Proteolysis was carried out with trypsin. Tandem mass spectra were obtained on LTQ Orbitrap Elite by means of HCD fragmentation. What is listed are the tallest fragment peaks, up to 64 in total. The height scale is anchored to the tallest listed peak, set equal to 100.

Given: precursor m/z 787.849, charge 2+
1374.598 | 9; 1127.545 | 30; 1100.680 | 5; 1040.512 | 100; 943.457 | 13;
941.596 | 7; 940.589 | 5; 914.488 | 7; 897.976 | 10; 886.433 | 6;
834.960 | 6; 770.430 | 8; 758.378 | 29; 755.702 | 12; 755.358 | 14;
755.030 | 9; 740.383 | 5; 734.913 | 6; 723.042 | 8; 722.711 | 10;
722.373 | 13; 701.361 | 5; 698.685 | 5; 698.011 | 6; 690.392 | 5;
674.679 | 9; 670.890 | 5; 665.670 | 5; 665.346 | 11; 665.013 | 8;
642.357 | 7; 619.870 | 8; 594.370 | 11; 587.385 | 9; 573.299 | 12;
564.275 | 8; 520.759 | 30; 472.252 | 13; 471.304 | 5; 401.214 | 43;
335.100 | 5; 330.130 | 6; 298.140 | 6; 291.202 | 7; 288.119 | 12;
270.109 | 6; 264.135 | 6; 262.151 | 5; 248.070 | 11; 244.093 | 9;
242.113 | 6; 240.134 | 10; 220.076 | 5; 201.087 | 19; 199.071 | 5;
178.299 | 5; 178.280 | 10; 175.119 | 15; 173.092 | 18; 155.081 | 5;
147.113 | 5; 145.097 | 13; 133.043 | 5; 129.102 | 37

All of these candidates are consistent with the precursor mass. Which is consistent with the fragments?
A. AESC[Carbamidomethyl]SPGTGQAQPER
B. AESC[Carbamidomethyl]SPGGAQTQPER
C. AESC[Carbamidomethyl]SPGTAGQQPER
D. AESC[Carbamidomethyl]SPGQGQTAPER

D, namely AESC[Carbamidomethyl]SPGQGQTAPER.

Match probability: 99%
Annotation: [(175.119, "y1 +R"), (401.214, "y3 +PE"), (472.252, "y4 +A"), (573.299, "y5 +T"), (701.361, "y6 +Q"), (758.378, "y7 +G"), (886.433, "y8 +Q"), (943.457, "y9 +G"), (1040.512, "y10 +P"), (520.759, "y10++"), (1127.545, "y11 +S"), (564.275, "y11++"), (1374.598, "y13 +SC[Carbamidomethyl]"), (201.087, "b2 +AE"), (288.119, "b3 +S"), (270.109, "b3-H2O"), (173.092, "a2"), (155.081, "int(PG)"), (220.076, "int(SC[Carbamidomethyl]-CO)"), (242.113, "int(SPG)"), (248.070, "int(SC[Carbamidomethyl])"), (298.140, "int(APE)"), (335.100, "int(SC[Carbamidomethyl]S)"), (133.043, "Imm-C(cam)")]